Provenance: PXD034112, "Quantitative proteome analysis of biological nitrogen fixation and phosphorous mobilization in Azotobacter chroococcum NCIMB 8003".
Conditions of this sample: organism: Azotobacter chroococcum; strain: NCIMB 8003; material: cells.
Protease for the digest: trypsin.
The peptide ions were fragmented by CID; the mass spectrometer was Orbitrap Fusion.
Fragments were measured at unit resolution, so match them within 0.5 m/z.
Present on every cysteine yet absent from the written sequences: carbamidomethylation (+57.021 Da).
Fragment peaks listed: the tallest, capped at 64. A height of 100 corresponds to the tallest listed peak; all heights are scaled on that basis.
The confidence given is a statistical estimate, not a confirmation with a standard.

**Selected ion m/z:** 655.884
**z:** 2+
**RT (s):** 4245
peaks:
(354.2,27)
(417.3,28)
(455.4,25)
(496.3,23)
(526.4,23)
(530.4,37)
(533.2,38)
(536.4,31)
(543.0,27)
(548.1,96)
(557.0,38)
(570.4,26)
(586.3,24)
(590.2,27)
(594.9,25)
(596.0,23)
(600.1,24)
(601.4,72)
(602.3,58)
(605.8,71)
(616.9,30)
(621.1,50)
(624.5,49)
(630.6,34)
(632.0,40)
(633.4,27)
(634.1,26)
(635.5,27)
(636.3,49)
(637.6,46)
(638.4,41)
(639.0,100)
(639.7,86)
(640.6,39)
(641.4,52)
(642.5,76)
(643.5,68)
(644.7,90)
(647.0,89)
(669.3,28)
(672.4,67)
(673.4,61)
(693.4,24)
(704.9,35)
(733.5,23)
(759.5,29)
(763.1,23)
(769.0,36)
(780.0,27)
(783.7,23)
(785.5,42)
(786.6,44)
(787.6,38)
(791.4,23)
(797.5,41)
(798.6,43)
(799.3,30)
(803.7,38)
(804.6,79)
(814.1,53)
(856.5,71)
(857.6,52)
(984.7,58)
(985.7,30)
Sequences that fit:
#1 TPQQALAALLER [0.99]
PTMs: none; Share of listed intensity explained: 22%
Ions assigned:
417.3 → y3
455.4 → b4
526.4 → b5
530.4 → y4
557.0 → y10 2+
601.4 → y5
647.0 → parent-H2O 2+
672.4 → y6
693.4 → b7-NH3
785.5 → y7
856.5 → y8
984.7 → y9
985.7 → y9 13C